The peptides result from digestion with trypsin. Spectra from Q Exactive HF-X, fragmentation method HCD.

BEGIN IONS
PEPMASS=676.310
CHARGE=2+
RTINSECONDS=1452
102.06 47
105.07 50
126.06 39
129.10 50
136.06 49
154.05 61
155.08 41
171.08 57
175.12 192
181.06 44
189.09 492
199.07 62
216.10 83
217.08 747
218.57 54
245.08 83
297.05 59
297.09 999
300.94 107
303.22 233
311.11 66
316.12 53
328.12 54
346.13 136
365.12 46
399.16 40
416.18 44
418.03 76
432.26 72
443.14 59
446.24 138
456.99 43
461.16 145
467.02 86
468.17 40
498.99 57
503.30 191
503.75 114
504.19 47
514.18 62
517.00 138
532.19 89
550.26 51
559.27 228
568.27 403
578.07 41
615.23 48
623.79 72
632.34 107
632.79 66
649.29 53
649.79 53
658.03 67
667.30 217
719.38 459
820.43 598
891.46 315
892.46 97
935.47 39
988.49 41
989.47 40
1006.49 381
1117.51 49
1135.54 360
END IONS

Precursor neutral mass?
1350.605 Da, found by subtracting 1.00728 from the m/z and multiplying the difference by 2.

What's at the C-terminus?
Arginine, written R.

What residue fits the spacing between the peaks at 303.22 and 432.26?
Here the gap is 129.04, a match for glutamate (E) with its residue mass of 129.04.

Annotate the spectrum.
y1+ = 175.12, y2+ = 303.22, y3+ = 432.26, y4+ = 503.30, y5+ = 632.34, y6+ = 719.38, y7+ = 820.43, y8+ = 891.46, y8++ = 446.24, y9+ = 1006.49, y9++ = 503.75, y10+ = 1135.54, y10++ = 568.27, y11++ = 632.79, b2+ = 217.08, b3+ = 346.13, b4+ = 461.16, b5+ = 532.19, y9-H2O+ = 988.49, y9-NH3+ = 989.47, y10-H2O+ = 1117.51, y10-H2O++ = 559.27, y11-H2O++ = 623.79, b2-H2O+ = 199.07, b3-H2O+ = 328.12, b4-H2O+ = 443.14, b5-H2O+ = 514.18, b6-H2O+ = 615.23, a2+ = 189.09, parent-H2O++ = 667.30, internal ED = 245.08, internal EDA = 316.12, immonium E = 102.06

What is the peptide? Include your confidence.
SEEDATSEAEKR (99%)

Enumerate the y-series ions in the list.
y1, y2, y3, y4, y5, y6, y7, y8, y9, y10 and y11.

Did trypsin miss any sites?
Missed sites: 1, after K11.

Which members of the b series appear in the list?
b2, b3, b4 and b5.